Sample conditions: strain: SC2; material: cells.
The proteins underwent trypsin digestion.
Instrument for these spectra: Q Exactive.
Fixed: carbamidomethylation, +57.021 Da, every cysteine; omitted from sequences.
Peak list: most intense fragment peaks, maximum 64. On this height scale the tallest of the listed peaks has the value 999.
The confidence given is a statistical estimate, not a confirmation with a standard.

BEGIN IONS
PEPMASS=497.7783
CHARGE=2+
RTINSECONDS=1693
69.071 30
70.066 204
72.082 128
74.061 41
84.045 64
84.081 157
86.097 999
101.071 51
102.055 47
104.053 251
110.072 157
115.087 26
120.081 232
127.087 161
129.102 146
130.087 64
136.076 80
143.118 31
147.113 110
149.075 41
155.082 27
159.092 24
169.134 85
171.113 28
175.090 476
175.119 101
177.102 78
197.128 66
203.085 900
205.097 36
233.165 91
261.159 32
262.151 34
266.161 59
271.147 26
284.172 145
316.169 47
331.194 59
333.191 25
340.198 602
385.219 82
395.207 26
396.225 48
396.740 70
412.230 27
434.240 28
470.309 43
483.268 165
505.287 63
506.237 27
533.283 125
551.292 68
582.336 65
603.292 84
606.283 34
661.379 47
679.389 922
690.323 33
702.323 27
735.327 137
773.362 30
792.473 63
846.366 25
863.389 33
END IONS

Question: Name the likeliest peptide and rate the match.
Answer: AMIPVAQHK [0.99]

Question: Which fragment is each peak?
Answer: [(70.066, "P immonium"), (72.082, "V immonium"), (84.045, "Q-17 immonium"), (84.081, "K-17 immonium"), (86.097, "L/I immonium"), (101.071, "Q immonium"), (104.053, "M immonium"), (110.072, "H immonium"), (129.102, "y1-18"), (130.087, "y1-17"), (143.118, "internal VA-28"), (147.113, "y1"), (169.134, "internal PV-28"), (171.113, "internal VA"), (175.090, "a2"), (197.128, "internal PV"), (203.085, "b2"), (266.161, "y2-18"), (284.172, "y2"), (316.169, "b3"), (340.198, "y6^2"), (395.207, "b4-18"), (396.225, "internal PVAQ"), (396.740, "y7^2"), (412.230, "y3"), (483.268, "y4"), (533.283, "internal PVAQH"), (582.336, "y5"), (679.389, "y6"), (792.473, "y7")]

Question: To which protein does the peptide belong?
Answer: Carbon-nitrogen hydrolase (LMG27198_09630, A0A9W6LR28, Methylocystis echinoides), residues 261 to 269; it is shared, with other genes numbering 1.

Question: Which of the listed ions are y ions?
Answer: y1, y2, y3, y4, y5, y6 and y7.